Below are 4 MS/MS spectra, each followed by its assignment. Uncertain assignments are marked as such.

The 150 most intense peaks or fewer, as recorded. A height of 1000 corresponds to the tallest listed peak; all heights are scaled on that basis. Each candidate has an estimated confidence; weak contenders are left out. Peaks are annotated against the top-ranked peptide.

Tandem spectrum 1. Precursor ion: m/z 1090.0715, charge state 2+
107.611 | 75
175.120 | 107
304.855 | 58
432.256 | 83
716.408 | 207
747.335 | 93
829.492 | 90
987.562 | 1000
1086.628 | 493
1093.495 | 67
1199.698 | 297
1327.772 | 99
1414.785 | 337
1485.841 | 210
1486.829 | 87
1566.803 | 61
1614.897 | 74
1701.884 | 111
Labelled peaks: 175.120 is y1 +R | 432.256 is y4 +SGI | 716.408 is y7 +GNI | 829.492 is y8 +L | 987.562 is y10 +GT | 1086.628 is y11 +V | 1199.698 is y12 +L | 1327.772 is y13 +Q | 1414.785 is y14 +S | 1485.841 is y15 +A | 1614.897 is y16 +E | 747.335 is b8-H2O
Suggested sequence: FGTTASEASQLVGTLGNISGIR [99%]
Precursor error: +0.2 ppm
Bond coverage: 11 of 21
Taxon: Bacillus subtilis

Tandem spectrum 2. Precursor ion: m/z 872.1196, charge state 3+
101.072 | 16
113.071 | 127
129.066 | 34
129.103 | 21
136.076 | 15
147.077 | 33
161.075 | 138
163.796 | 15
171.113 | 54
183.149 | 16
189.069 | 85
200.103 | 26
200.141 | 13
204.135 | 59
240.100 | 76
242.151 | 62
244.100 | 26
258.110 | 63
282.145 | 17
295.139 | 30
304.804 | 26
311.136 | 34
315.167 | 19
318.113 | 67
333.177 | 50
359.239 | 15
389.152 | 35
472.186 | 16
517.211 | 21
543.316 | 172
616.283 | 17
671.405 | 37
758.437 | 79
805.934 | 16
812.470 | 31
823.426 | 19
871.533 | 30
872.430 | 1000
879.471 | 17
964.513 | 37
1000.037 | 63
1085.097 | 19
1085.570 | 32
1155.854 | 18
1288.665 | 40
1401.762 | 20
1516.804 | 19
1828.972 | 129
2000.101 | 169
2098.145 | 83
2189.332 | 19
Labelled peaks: 1000.037 is y18++ | 2098.145 is y19 +V | 189.069 is b2 +GM | 517.211 is b6 | 616.283 is b7 +V | 129.103 is y1-H2O | 161.075 is a2 | 136.076 is imm. Y
Suggested sequence: GMPSGSVSIKNLSFSYTSDSIPVIK [60%]

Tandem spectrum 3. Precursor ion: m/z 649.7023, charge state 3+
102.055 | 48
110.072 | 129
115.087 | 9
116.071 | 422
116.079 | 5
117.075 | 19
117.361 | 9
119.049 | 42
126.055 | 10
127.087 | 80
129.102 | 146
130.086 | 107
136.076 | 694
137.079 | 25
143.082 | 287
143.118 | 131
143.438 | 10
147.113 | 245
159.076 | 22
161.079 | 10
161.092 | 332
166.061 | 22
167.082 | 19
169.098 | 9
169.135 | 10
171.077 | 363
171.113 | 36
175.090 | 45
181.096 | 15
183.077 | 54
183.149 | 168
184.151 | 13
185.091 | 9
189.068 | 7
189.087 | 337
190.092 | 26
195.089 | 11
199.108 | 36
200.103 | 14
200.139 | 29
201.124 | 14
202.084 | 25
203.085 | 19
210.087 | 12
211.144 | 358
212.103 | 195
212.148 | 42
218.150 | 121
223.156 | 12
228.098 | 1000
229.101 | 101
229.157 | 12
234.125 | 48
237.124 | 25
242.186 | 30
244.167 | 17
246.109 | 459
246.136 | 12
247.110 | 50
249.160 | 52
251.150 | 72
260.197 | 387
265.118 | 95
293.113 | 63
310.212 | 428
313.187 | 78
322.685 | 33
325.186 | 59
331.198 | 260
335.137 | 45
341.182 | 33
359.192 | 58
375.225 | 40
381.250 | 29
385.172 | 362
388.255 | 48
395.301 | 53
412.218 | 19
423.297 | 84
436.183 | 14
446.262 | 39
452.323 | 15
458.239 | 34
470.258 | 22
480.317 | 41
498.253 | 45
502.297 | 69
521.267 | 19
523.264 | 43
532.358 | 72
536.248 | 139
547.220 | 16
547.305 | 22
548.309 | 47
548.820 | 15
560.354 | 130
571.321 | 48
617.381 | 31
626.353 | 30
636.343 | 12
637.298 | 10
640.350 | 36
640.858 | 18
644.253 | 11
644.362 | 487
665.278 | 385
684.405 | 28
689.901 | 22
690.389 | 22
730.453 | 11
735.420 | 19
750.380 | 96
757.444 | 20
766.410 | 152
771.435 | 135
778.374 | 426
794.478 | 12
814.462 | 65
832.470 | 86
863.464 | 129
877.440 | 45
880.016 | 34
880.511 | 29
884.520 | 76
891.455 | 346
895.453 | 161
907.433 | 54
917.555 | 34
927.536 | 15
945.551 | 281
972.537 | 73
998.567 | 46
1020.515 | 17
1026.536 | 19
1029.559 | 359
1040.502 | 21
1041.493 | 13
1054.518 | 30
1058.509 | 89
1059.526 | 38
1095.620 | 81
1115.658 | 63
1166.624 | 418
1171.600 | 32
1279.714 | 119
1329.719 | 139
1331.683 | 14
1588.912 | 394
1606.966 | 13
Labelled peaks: 147.113 is y1 +K | 260.197 is y2 +I | 375.225 is y3 +D | 446.262 is y4 +A | 547.305 is y5 +T | 644.362 is y6 +P | 322.685 is y6++ | 757.444 is y7 +I | 814.462 is y8 +G | 972.537 is y10 +GT | 1029.559 is y11 +G | 1166.624 is y12 +H | 1279.714 is y13 +L | 640.350 is y13++ | 1588.912 is y16 +PLV | 880.016 is y18++ +GL | 189.087 is b2 +ST | 246.109 is b3 +G | 359.192 is b4 +L | 129.102 is y1-H2O | 130.086 is y1-NH3 | 242.186 is y2-H2O | 626.353 is y6-H2O | 171.077 is b2-H2O | 228.098 is b3-H2O | 341.182 is b4-H2O | 161.092 is a2 | 331.198 is a4 | 310.212 is internal PLV | 381.250 is internal GLPL | 385.172 is internal PTAD | 423.297 is internal LPLV | 498.253 is internal PTADI | 560.354 is internal PLVLH | 617.381 is internal PLVLHG | 110.072 is imm. H | 190.092 is b2 isotope | 229.101 is b3-H2O isotope | 247.110 is b3 isotope | 640.858 is y13++ isotope | 880.511 is y18++ isotope
Suggested sequence: STGLPLVLHGGTGIPTADIK [99%]
Precursor error: +0.7 ppm
Bond coverage: 15 of 19
Taxon: Bacillus subtilis

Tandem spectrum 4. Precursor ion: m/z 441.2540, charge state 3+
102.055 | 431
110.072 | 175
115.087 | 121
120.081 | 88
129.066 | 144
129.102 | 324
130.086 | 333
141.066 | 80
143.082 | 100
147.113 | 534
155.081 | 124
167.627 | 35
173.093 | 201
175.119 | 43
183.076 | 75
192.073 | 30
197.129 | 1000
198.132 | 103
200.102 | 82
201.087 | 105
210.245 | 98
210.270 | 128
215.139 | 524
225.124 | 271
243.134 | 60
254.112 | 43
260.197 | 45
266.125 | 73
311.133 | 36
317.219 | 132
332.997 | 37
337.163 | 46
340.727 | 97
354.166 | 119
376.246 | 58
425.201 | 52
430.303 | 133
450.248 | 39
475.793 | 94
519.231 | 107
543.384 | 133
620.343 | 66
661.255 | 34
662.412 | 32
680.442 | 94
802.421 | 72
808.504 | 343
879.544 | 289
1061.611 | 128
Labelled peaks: 147.113 is y1 +K | 260.197 is y2 +I | 317.219 is y3 +G | 430.303 is y4 +L | 543.384 is y5 +I | 680.442 is y6 +H | 340.727 is y6++ | 376.246 is y7++ +A | 808.504 is y8 +G | 879.544 is y9 +A | 475.793 is y10++ +A | 243.134 is b2 +EL | 129.102 is y1-H2O | 130.086 is y1-NH3 | 1061.611 is y11-H2O | 225.124 is b2-H2O | 354.166 is b3-H2O | 425.201 is b4-H2O | 102.055 is a1 | 215.139 is a2 | 115.087 is internal AA-CO | 129.066 is internal AG | 143.082 is internal AA | 173.093 is internal EA-CO | 183.076 is internal EA-H2O | 200.102 is internal AAG | 201.087 is internal EA | 266.125 is internal GAH | 337.163 is internal AGAH | 110.072 is imm. H
Suggested sequence: ELEAAGAHILGIK [99%]
Precursor error: +0.0 ppm
Bond coverage: 11 of 12
Taxon: Bacillus subtilis

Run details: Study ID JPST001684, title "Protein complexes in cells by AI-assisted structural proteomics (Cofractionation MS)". The sample was obtained from Bacillus subtilis subsp. subtilis str. 168. Digestion enzyme: trypsin. The instrument in this experiment was Q Exactive.